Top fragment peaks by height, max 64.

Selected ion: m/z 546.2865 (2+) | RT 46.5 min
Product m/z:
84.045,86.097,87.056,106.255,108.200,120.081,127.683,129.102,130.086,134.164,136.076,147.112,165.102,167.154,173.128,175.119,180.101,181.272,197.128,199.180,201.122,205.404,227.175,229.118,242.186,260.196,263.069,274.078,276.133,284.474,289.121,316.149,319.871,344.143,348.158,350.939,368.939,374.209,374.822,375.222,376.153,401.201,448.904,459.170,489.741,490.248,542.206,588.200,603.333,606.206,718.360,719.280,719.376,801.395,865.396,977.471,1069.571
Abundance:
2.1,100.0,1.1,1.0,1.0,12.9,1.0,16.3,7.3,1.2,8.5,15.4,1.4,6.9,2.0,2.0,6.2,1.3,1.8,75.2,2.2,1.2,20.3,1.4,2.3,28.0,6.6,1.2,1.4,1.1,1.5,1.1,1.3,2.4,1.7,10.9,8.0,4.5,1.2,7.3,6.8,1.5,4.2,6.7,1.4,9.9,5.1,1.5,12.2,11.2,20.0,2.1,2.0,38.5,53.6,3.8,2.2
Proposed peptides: {"LIM[+15.9949]DIDDIK": 0.99}
Molecular formula: C47H82N10O17S; Bond coverage: 8 of 8; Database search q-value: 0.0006; Order not fixed by the main ion series: none
Fragment matches: 147.112 is y1, 260.196 is y2, 375.222 is y3, 490.248 is y4, 603.333 is y5, 718.360 is y6, 865.396 is y7, 489.741 is y8²⁺, 227.175 is b2, 374.209 is b3, 129.102 is y1-H2O, 130.086 is y1-NH3, 242.186 is y2-H2O, 801.395 is y7-CH4SO, 199.180 is a2, 201.122 is int(DI-CO), 229.118 is int(DI), 263.069 is int(M[+15.9949]D), 344.143 is int(DID), 376.153 is int(IM[+15.9949]D), 459.170 is int(DIDD), 86.097 is immonium L/I

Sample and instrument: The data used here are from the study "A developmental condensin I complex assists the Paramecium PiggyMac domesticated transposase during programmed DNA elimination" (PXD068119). This sample is of Paramecium tetraurelia origin. Enzyme: trypsin. MS/MS acquired on timsTOF Pro 2.